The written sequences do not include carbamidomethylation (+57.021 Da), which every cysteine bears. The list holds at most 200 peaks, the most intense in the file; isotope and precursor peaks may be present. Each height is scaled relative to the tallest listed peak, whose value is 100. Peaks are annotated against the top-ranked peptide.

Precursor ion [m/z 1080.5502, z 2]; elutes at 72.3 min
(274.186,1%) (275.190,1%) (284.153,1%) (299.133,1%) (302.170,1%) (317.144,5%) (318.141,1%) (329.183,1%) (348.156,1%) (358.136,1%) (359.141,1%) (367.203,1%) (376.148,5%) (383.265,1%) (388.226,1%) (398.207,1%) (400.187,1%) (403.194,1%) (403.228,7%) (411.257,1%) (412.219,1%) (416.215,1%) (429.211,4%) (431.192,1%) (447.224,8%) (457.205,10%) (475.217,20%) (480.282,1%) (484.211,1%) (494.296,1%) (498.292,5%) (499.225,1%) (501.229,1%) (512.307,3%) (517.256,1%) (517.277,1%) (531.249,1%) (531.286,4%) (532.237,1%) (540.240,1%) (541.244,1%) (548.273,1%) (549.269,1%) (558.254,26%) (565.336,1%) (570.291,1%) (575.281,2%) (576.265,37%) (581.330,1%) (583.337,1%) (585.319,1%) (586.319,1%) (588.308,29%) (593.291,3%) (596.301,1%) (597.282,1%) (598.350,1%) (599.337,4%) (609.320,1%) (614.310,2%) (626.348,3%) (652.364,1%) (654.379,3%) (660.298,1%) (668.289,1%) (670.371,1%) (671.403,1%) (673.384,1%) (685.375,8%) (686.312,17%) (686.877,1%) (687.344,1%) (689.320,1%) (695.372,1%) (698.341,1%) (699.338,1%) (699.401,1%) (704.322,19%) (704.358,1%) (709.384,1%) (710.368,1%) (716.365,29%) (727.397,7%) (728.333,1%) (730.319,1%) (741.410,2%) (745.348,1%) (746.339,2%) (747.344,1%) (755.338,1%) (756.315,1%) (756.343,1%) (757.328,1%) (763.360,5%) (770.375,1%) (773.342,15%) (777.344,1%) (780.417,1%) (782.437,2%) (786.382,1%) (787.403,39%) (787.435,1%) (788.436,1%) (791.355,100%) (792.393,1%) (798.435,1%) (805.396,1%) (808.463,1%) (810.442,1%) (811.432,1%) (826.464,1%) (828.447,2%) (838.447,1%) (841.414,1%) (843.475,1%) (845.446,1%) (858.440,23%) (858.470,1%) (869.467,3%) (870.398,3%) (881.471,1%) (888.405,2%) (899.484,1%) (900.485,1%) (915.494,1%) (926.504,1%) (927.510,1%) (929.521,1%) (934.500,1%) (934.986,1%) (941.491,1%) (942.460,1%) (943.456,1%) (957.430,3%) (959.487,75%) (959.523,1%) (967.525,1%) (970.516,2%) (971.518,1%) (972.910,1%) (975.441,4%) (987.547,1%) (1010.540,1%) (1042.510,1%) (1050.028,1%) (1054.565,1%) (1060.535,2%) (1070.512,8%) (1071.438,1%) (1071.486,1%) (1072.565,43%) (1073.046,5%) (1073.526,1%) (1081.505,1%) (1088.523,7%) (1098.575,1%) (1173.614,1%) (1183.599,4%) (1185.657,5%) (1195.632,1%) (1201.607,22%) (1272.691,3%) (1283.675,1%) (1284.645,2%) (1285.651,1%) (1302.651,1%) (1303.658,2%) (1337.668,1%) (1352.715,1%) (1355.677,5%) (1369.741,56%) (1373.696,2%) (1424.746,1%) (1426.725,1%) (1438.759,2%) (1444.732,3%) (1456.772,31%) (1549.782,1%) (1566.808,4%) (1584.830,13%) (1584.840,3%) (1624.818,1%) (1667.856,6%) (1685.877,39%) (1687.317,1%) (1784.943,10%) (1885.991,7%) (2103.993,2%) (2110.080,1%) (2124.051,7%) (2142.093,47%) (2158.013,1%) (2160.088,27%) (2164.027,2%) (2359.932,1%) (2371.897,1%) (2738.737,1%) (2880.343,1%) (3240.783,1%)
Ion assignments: y2 (274.186), int(TQS-18) (299.133), int(TVT) (302.170), int(TQS) (317.144), int(VTQ) (329.183), a3 (348.156), b3-18 (358.136), b3 (376.148), y3 (403.228), int(PSLI) (411.257), int(VTQS) (416.215), a4 (447.224), b4-18 (457.205), b4 (475.217), int(PSLIT) (512.307), y4 (531.286), a5 (548.273), b5-18 (558.254), b5 (576.265), y5 (588.308), y13^2+ (685.375), b6-18 (686.312), b6 (704.322), y6 (716.365), a7 (763.360), y7-17 (770.375), b7-18 (773.342), y7 (787.403), b7 (791.355), y8-17 (841.414), y8 (858.440), b8-18 (870.398), b8 (888.405), y18-18^2+ (934.500), y18-17^2+ (934.986), y9-17 (942.460), y9-17 iso1 (943.456), b9-18 (957.430), y9 (959.487), b9 (975.441), y10-18 (1054.565), a10 (1060.535), b10-18 (1070.512), y10 (1072.565), b10 (1088.523), a11 (1173.614), b11-18 (1183.599), y11 (1185.657), b11 (1201.607), y12 (1272.691), b12-18 (1284.645), b12-18 iso1 (1285.651), b12 (1302.651), b12 iso1 (1303.658), y13-17 (1352.715), b13-18 (1355.677), y13 (1369.741), b13 (1373.696), b14-18 (1426.725), y14-18 (1438.759), b14 (1444.732), y14 (1456.772), y15-18 (1566.808), y15 (1584.830), y16-18 (1667.856), y16 (1685.877), y17 (1784.943), y18 (1885.991), p (2160.088)
Likeliest peptide: [Gln->pyro-Glu]-QYTVTQSPSLITAAQGQEVR (confident)
Molecular formula: C93H150N26O33 | Monoisotopic mass: 2159.0859 Da | Precursor error: -0.0 ppm | Share of listed intensity explained: 81% | Cleavages seen: 17 of 19 | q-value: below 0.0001 | Observed mass: 2159.086 Da | Residues whose order the peaks leave open: Q1-Y2, V19-R20

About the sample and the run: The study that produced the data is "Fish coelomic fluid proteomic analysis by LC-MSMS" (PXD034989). Cleavage enzyme: trypsin. Spectra from timsTOF Pro.